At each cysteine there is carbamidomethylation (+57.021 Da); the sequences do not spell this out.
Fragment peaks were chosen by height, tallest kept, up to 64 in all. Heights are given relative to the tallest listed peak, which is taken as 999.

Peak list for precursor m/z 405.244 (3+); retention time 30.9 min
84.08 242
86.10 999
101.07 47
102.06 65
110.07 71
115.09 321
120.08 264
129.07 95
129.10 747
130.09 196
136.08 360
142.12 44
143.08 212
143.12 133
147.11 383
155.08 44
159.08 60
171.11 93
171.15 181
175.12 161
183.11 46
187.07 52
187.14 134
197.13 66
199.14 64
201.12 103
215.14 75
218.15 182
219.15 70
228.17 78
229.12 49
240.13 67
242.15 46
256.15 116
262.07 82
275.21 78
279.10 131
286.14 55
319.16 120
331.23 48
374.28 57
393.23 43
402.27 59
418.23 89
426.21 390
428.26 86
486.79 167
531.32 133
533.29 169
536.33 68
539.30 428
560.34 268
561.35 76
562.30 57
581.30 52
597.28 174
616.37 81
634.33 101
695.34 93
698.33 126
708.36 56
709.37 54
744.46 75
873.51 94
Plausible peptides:
* AAVVEKDVAIAK, very high
Monoisotopic mass: 1212.7078 Da; Bonds covered: 9 of 11; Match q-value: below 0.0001; Organism: Ectocarpus siliculosus; Observed mass: 1212.710 Da
Labelled peaks: 84.08: imm. K-NH3; 86.10: imm. L/I; 102.06: imm. E; 115.09: a(2); 129.10: y(1)-H2O; 130.09: y(1)-NH3; 143.08: b(2); 147.11: y(1); 201.12: y(2)-NH3; 218.15: y(2); 242.15: b(3); 286.14: internal DVA; 331.23: y(3); 402.27: y(4); 428.26: y(8)-H2O²⁺; 486.79: y(9)²⁺; 536.33: y(10)²⁺; 616.37: y(6); 744.46: y(7); 873.51: y(8)

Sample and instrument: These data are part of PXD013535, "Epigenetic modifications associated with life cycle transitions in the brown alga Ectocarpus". The specimen is from Ectocarpus siliculosus. The protein sample was treated with trypsin for digestion. How were the spectra acquired? On Q Exactive HF-X, using HCD.